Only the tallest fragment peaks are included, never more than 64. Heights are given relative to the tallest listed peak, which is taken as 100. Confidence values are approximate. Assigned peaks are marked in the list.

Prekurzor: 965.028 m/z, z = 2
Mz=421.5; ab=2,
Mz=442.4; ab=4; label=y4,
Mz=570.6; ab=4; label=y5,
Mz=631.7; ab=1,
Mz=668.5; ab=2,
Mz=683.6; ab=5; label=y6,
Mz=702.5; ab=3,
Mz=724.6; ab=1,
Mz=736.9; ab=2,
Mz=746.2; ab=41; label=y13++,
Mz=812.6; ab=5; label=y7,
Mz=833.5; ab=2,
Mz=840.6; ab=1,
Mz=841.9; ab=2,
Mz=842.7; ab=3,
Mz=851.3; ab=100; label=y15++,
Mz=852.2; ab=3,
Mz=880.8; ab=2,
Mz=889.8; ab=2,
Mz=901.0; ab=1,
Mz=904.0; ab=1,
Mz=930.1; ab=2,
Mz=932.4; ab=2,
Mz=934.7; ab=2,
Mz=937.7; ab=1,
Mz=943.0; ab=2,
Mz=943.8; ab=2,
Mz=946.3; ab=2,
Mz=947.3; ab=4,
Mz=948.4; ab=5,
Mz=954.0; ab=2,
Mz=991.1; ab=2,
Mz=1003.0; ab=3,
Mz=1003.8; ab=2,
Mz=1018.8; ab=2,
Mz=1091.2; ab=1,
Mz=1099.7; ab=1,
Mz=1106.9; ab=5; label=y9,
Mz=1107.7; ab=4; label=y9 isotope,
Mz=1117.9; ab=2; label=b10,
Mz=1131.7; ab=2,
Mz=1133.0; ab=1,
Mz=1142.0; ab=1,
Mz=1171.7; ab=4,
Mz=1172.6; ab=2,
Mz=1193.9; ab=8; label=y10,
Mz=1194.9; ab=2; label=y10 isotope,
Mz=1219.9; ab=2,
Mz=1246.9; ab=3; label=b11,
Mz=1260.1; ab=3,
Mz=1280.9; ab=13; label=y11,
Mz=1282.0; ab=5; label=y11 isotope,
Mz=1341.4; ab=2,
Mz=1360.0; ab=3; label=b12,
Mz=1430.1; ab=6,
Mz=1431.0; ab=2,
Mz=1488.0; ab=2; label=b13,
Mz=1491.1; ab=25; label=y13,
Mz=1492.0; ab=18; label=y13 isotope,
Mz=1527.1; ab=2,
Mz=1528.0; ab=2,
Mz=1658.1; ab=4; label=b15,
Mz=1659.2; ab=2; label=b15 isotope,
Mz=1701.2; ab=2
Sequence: EVPLPLSSFFEIQGLPR [secure]
Modifications: none | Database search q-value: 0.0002 | Measured neutral mass: 1928.041 Da | Stretches of unproven order: E1-V2, P3-L4, P5-L6, G14-L15, P16-R17

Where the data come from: Biological source: Selaginella moellendorffii. The sample: run type: fraction series; material: green tissue; extract: native protein extract, size exclusion chromatography; fraction: SEC fraction 06. Cleavage enzyme: trypsin. Measured on Orbitrap Fusion Lumos. Low-resolution MS/MS; allow 0.5 m/z on fragment masses.